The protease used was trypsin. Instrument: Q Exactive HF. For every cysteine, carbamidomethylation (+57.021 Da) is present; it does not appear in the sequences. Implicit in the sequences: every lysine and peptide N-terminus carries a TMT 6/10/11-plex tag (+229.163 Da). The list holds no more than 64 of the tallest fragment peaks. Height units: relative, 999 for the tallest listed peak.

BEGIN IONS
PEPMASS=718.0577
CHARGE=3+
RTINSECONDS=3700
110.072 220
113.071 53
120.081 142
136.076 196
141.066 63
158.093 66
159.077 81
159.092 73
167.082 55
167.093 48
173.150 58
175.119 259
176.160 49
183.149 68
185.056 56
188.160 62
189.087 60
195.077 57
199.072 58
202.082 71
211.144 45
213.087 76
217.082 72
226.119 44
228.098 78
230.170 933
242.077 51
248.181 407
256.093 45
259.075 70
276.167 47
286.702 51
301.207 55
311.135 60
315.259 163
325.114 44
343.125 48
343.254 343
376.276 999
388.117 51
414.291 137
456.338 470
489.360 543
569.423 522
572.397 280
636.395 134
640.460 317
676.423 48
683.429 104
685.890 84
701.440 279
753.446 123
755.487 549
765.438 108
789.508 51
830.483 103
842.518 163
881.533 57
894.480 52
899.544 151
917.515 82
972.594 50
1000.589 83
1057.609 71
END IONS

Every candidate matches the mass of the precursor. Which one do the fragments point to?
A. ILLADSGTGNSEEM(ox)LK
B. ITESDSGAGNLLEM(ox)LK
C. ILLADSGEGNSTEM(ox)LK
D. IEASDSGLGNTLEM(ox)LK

Result: A, ILLADSGTGNSEEM(ox)LK. Matching b and y ions: 14 for A, 5 for B, 11 for C and 5 for D.

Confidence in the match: 0.99
Fragment assignments:
mz,ion
376.276,y1
489.360,y2
636.395,y3
765.438,y4
894.480,y5
343.254,b1
456.338,b2
569.423,b3
640.460,b4
755.487,b5
842.518,b6
899.544,b7
1000.589,b8
1057.609,b9
572.397,y3-CH4SO
701.440,y4-CH4SO
830.483,y5-CH4SO
917.515,y6-CH4SO
881.533,b7-H2O
315.259,a1
972.594,a8
141.066,GT-H2O internal
159.077,GT internal
189.087,SE-CO internal
199.072,SE-H2O internal
202.082,NS internal
217.082,SE internal
230.170,intact tag